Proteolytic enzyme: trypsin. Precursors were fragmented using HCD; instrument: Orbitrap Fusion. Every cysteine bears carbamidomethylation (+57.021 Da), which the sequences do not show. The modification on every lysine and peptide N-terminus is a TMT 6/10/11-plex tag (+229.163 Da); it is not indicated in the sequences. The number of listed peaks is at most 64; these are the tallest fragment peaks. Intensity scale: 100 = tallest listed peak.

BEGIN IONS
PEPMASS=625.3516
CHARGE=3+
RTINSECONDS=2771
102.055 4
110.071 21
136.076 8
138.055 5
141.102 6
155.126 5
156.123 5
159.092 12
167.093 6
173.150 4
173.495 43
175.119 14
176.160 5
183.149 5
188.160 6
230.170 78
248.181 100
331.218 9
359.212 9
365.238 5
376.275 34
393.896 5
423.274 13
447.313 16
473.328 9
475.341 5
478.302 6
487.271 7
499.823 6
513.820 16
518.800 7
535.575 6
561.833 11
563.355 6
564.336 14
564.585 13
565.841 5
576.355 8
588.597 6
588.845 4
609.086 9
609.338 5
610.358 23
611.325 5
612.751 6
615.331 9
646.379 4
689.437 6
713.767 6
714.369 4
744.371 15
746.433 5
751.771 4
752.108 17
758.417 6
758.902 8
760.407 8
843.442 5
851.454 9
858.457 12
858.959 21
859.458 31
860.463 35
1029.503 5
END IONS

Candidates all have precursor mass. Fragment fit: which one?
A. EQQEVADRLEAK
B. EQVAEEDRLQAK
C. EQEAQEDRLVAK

Candidate A, EQQEVADRLEAK.

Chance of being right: 0.99
Fragment matches: Imm-E (102.055), cleaved tag (230.170), a1 (331.218), b1 (359.212), y1 (376.275), y5^2 (423.274), y2 (447.313), b2 (487.271), y8^2 (565.841), y3 (576.355), b3 (615.331), y4 (689.437), b10^2 (714.369), b4 (744.371), y11^2 (758.417), b5 (843.442), b7 (1029.503)